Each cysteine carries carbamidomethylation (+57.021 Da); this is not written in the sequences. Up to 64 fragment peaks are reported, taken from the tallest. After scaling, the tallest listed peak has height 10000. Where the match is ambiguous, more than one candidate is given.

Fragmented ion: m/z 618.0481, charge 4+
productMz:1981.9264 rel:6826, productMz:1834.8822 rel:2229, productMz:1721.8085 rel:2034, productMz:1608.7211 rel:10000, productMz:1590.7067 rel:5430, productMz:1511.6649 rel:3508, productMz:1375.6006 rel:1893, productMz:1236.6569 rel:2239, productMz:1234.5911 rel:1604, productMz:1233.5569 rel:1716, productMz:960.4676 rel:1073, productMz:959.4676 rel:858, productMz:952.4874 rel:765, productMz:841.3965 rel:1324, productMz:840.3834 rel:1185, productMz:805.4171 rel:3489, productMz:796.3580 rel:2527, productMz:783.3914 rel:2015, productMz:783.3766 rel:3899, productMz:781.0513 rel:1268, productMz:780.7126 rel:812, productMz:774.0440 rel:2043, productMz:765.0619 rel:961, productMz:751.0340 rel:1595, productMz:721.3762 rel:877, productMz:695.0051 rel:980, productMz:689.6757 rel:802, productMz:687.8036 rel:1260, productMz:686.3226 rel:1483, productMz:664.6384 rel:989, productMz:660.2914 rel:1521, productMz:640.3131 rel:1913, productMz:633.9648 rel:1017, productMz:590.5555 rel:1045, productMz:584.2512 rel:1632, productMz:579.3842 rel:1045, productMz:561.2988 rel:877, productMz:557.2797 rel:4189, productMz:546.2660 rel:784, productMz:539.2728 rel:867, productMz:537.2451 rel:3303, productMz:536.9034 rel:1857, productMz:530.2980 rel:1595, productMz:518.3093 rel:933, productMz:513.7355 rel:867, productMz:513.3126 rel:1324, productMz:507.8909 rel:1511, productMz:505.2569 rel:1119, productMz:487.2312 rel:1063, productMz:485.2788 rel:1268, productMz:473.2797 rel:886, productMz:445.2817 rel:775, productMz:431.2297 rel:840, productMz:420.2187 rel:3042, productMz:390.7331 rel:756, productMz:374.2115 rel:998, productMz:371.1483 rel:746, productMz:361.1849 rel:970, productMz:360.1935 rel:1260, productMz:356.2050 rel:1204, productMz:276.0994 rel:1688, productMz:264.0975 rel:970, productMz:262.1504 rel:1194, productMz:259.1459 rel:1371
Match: MSGLVM(+15.99)LLPHGYEGQGPEHSSAR (95%) or M(+15.99)SGLVMLLPHGYEGQGPEHSSAR (5%)
The doubt is over which residue is modified.
Calculated mass: 2468.1577 Da
Mass error: +2.3 ppm
Intensity explained: 50%
Source protein: 2-oxoglutarate dehydrogenase E1 component (sucA, A0A0H3C4B5)
Protein positions: 753-775
Protein's organism: Caulobacter vibrioides
Assigned peaks under the best match:
productMz:1981.9264 rel:6826 assignment:y18, productMz:1834.8822 rel:2229 assignment:y17, productMz:1721.8085 rel:2034 assignment:y16, productMz:1608.7211 rel:10000 assignment:y15, productMz:1590.7067 rel:5430 assignment:y15-H2O, productMz:1511.6649 rel:3508 assignment:y14, productMz:1375.6006 rel:1893 assignment:unknown, productMz:1236.6569 rel:2239 assignment:unknown, productMz:1234.5911 rel:1604 assignment:unknown, productMz:1233.5569 rel:1716 assignment:unknown, productMz:960.4676 rel:1073 assignment:unknown, productMz:959.4676 rel:858 assignment:unknown, productMz:952.4874 rel:765 assignment:unknown, productMz:841.3965 rel:1324 assignment:unknown, productMz:840.3834 rel:1185 assignment:y8, productMz:805.4171 rel:3489 assignment:unknown, productMz:796.3580 rel:2527 assignment:y15-NH3^2+, productMz:783.3914 rel:2015 assignment:unknown, productMz:783.3766 rel:3899 assignment:y7, productMz:781.0513 rel:1268 assignment:unknown, productMz:780.7126 rel:812 assignment:unknown, productMz:774.0440 rel:2043 assignment:unknown, productMz:765.0619 rel:961 assignment:unknown, productMz:751.0340 rel:1595 assignment:y21^3+, productMz:721.3762 rel:877 assignment:unknown, productMz:695.0051 rel:980 assignment:unknown, productMz:689.6757 rel:802 assignment:unknown, productMz:687.8036 rel:1260 assignment:y13^2+, productMz:686.3226 rel:1483 assignment:y6, productMz:664.6384 rel:989 assignment:unknown, productMz:660.2914 rel:1521 assignment:unknown, productMz:640.3131 rel:1913 assignment:unknown, productMz:633.9648 rel:1017 assignment:unknown, productMz:590.5555 rel:1045 assignment:unknown, productMz:584.2512 rel:1632 assignment:unknown, productMz:579.3842 rel:1045 assignment:unknown, productMz:561.2988 rel:877 assignment:unknown, productMz:557.2797 rel:4189 assignment:y5, productMz:546.2660 rel:784 assignment:unknown, productMz:539.2728 rel:867 assignment:y5-H2O, productMz:537.2451 rel:3303 assignment:unknown, productMz:536.9034 rel:1857 assignment:y15^3+, productMz:530.2980 rel:1595 assignment:unknown, productMz:518.3093 rel:933 assignment:unknown, productMz:513.7355 rel:867 assignment:unknown, productMz:513.3126 rel:1324 assignment:unknown, productMz:507.8909 rel:1511 assignment:unknown, productMz:505.2569 rel:1119 assignment:unknown, productMz:487.2312 rel:1063 assignment:unknown, productMz:485.2788 rel:1268 assignment:unknown, productMz:473.2797 rel:886 assignment:int(LVM(+15.99)L), productMz:445.2817 rel:775 assignment:unknown, productMz:431.2297 rel:840 assignment:unknown, productMz:420.2187 rel:3042 assignment:y4, productMz:390.7331 rel:756 assignment:unknown, productMz:374.2115 rel:998 assignment:int(M(+15.99)LL), productMz:371.1483 rel:746 assignment:unknown, productMz:361.1849 rel:970 assignment:unknown, productMz:360.1935 rel:1260 assignment:int(LVM(+15.99)), productMz:356.2050 rel:1204 assignment:unknown, productMz:276.0994 rel:1688 assignment:b3, productMz:264.0975 rel:970 assignment:unknown, productMz:262.1504 rel:1194 assignment:unknown, productMz:259.1459 rel:1371 assignment:unknown

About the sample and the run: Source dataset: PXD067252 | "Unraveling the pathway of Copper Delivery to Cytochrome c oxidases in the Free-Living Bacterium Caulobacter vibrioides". Sampled organism(s): Caulobacter vibrioides NA1000. Conditions of this sample: strain: NA1000; material: whole cells. Cleaved with trypsin. Data were collected on timsTOF Pro.